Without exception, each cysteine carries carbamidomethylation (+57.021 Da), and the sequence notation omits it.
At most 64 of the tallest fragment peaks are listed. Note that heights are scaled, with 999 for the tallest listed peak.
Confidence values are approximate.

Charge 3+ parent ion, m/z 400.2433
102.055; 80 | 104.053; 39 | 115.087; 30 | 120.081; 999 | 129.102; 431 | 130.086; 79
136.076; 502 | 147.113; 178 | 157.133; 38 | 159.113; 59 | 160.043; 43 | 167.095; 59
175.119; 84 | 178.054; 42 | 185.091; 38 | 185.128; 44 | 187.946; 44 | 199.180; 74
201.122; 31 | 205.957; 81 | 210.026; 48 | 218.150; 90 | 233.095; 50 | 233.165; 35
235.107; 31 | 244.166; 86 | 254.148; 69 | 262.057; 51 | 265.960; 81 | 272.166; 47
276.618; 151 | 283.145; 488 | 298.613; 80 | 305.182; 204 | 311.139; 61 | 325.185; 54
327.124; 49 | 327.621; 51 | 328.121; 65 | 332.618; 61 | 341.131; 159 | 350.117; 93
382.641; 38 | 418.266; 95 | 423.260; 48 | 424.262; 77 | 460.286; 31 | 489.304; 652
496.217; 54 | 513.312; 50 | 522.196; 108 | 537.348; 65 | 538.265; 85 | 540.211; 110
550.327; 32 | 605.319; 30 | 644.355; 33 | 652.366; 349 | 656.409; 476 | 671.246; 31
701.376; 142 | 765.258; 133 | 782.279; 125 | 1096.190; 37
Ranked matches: {"VSDLKPVTLAR": "90%"}
Modified residues: none
Cleavages seen: 4 of 10
Order not shown by the fragments: S2-K5, P6-V7, T8-A10
Peak identities: y1 +R (175.119) | y4 +TLA (460.286) | y6 +PV (656.409) | y10^2+ (550.327) | a2 (159.113)

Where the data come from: Proteolysis was carried out with trypsin. The peak lists were processed by MaxQuant, which moves fragments of known charge to their 1+ m/z.